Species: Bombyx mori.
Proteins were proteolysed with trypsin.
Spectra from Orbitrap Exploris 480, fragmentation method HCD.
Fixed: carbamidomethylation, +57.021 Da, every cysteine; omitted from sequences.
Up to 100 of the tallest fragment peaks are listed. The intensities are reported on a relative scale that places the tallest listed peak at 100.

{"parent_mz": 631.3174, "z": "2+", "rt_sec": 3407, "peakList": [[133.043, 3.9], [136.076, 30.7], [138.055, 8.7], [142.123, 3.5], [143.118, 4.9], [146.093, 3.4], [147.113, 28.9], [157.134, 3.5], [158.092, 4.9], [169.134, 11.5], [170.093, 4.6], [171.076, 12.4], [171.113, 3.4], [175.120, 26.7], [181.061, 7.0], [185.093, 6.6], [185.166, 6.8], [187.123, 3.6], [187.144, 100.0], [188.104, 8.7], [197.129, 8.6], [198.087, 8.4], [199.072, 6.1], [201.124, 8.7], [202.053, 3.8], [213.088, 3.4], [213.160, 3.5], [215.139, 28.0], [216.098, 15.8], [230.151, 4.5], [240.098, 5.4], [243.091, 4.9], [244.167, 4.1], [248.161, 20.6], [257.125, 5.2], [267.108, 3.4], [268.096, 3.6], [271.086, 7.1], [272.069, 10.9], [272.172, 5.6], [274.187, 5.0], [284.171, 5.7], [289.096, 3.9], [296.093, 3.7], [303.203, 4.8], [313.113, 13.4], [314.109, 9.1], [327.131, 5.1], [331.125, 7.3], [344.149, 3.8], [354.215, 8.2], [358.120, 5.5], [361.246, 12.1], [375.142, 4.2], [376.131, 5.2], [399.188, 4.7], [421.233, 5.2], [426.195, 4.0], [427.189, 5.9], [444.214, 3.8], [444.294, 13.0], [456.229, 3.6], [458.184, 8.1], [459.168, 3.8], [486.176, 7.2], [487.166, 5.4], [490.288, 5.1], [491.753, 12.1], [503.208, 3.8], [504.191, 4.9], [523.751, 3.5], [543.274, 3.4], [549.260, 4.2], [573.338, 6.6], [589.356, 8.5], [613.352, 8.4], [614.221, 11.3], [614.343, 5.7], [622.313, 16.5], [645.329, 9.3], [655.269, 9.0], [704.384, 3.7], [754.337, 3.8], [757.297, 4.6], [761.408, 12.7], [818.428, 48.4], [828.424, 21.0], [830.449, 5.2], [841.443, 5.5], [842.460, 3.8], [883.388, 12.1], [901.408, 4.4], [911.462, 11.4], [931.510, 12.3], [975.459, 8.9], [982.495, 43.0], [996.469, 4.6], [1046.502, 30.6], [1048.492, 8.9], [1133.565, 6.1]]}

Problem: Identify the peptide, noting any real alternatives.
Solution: QSDLGGDVELTK (prob. 0.99)

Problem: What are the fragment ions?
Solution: y1 +K at 147.113, y2 +T at 248.161, y3 +L at 361.246, y4 +E at 490.288, y5 +V at 589.356, y6 +D at 704.384, y7 +G at 761.408, y8 +G at 818.428, y9 +L at 931.510, y11 +SD at 1133.565, b2 +QS at 216.098, b3 +D at 331.125, b4 +L at 444.214, y2-H2O at 230.151, b2-H2O at 198.087, b2-NH3 at 199.072, b3-H2O at 313.113, b4-H2O at 426.195, b7-H2O at 655.269, b8-H2O at 754.337, b9-H2O at 883.388, b10-H2O at 996.469, a2 at 188.104, prec-H2O++ at 622.313

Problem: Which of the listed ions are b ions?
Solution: b2, b3 and b4.

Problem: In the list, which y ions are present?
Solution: y1, y2, y3, y4, y5, y6, y7, y8, y9 and y11.

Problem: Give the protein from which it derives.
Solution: Uncharacterized protein (A0A8R1WGU3), residues 46 to 57.

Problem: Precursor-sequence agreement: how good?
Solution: m/z calculated: 631.3172. Resulting error: +0.4 ppm.